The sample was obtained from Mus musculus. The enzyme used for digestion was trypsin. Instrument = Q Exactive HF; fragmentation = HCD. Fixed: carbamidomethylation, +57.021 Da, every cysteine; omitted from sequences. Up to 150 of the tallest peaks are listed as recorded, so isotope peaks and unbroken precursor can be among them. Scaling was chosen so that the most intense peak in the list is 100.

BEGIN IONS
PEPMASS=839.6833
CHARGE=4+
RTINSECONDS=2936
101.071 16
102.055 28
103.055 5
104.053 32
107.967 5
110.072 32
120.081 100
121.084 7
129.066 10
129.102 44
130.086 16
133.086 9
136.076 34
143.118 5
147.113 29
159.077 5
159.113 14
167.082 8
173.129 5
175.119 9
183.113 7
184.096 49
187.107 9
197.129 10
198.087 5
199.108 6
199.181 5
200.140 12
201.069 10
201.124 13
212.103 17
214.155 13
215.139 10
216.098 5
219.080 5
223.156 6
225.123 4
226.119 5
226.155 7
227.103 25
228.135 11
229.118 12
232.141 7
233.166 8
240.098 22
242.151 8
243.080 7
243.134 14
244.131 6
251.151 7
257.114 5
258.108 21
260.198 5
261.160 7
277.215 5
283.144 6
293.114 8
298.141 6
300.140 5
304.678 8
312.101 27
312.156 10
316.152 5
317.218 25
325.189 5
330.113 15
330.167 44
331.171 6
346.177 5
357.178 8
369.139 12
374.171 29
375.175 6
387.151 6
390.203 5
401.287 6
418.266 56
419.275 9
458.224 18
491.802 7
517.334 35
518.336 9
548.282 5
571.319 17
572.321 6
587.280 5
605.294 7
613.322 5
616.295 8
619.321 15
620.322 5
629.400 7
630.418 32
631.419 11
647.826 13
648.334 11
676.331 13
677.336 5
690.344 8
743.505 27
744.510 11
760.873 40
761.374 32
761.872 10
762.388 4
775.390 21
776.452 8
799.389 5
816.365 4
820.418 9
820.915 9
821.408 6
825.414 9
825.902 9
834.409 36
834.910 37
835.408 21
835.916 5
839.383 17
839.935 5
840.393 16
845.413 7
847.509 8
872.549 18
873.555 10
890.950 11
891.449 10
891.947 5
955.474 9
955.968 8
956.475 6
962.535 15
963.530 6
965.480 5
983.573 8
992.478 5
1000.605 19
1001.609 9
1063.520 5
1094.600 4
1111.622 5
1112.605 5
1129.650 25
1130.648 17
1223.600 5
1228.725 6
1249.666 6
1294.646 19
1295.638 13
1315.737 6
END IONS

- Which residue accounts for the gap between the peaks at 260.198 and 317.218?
  The gap comes to 57.020. The residue that fits is glycine (G), residue mass 57.021.

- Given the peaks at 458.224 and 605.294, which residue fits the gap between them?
  The spacing comes out at 147.070. That corresponds to phenylalanine (F), residue mass 147.068.

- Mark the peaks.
  147.113 [y1+ +K], 260.198 [y2+ +I], 317.218 [y3+ +G], 159.113 [y3++], 418.266 [y4+ +T], 517.334 [y5+ +V], 630.418 [y6+ +L], 743.505 [y7+ +I], 872.549 [y8+ +E], 1000.605 [y9+ +Q], 1129.650 [y10+ +E], 1228.725 [y11+ +V], 1315.737 [y12+ +S], 330.167 [b2+ +TK[+100.0160]], 458.224 [b3+ +Q], 605.294 [b4+ +F], 676.331 [b5+ +A], 1223.600 [b10+], 1294.646 [b11+ +A], 647.826 [b11++], 760.873 [b13++ +PE], 834.409 [b14++ +F], 890.950 [b15++ +I], 955.474 [b16++ +E], 129.102 [y1-H2O+], 130.086 [y1-NH3+], 201.124 [y4-NH3++], 983.573 [y9-NH3+], 491.802 [y9-H2O++], 312.156 [b2-H2O+], 587.280 [b4-H2O+], 825.902 [b14-NH3++], 648.334 [a5+], 159.077 [internal TG], 187.107 [internal SV], 199.108 [internal PE-CO], 201.069 [internal MS-H2O], 215.139 [internal IE-CO], 219.080 [internal MS], 223.156 [internal IH-CO], 225.123 [internal IE-H2O], 227.103 [internal PE], 229.118 [internal VE], 233.166 [internal FI-CO], 240.098 [internal EQ-H2O], 243.134 [internal IE], 251.151 [internal IH], 258.108 [internal EQ], 261.160 [internal FI], 298.141 [internal EAP], 316.152 [internal SVE], 357.178 [internal K[+100.0160]Q], 369.139 [internal EQE-H2O], 374.171 [internal PEF], 387.151 [internal EQE], 390.203 [internal EFI], 548.282 [internal PIHAE], 616.295 [internal PEFIE], 619.321 [internal PIHAEA], 101.071 [Imm-Q], 102.055 [Imm-E], 104.053 [Imm-M], 110.072 [Imm-H], 120.081 [Imm-F], 121.084 [Imm-F M+1], 331.171 [b2+ M+1], 375.175 [internal PEF M+1], 518.336 [y5+ M+1], 620.322 [internal PIHAEA M+1], 631.419 [y6+ M+1], 677.336 [b5+ M+1], 744.510 [y7+ M+1], 761.374 [b13++ M+1], 761.872 [b13++ M+2], 834.910 [b14++ M+1], 835.408 [b14++ M+2], 835.916 [b14++ M+3], 873.555 [y8+ M+1], 891.449 [b15++ M+1], 891.947 [b15++ M+2], 955.968 [b16++ M+1], 956.475 [b16++ M+2], 1001.609 [y9+ M+1], 1130.648 [y10+ M+1]

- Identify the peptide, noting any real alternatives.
  - TK[+100.0160]QFAPIHAEAPEFIEMSVEQEILVTGIK (99%)

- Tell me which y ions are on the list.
  y1, y2, y3, y4, y5, y6, y7, y8, y9, y10, y11 and y12.